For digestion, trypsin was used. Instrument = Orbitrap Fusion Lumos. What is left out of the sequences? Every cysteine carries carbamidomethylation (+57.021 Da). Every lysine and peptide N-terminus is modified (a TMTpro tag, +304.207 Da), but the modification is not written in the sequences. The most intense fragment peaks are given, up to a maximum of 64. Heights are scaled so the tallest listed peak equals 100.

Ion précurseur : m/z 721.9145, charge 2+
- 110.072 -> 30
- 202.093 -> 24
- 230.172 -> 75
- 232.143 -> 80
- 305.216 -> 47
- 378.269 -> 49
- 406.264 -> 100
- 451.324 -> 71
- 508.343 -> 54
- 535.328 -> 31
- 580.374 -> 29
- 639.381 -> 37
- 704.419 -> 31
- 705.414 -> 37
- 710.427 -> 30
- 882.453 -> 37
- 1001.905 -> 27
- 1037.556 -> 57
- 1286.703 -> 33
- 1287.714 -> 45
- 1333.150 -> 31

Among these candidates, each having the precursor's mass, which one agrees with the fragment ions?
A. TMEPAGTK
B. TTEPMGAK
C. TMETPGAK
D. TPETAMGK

Select D (TPETAMGK).

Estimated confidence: 99%
Ion assignments: 451.324 (y1), 508.343 (y2), 639.381 (y3), 710.427 (y4), 1037.556 (y7), 406.264 (b1), 378.269 (a1), 305.216 (intact tag)